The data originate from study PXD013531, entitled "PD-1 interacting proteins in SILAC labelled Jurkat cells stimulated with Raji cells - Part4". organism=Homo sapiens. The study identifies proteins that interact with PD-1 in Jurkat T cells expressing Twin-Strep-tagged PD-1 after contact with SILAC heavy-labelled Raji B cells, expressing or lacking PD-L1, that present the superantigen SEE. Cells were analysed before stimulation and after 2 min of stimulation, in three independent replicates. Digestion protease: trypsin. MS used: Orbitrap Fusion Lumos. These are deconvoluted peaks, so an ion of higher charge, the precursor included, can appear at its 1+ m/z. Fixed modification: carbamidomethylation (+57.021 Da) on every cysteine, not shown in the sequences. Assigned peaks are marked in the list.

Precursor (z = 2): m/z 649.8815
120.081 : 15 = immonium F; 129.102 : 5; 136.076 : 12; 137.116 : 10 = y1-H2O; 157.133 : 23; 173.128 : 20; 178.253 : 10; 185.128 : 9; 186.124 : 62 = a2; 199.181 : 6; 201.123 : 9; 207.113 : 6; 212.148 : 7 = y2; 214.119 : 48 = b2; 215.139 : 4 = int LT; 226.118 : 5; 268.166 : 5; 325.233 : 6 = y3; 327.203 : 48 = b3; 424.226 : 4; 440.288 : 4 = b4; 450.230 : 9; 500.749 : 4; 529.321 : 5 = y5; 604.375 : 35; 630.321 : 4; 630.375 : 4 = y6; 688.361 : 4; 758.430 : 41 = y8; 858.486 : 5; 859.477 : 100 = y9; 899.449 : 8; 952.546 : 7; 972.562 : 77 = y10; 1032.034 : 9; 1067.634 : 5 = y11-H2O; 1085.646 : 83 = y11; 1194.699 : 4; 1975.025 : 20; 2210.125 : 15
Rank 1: NVLLTGATGFLGK[+8.0142]
Match confidence: 99%
Other possibilities: -
Chemical formula: C53[13C]6H99N13[15N]2O17
Calculated monoisotopic mass: 1297.7485 Da
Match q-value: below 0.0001
Organism: Homo sapiens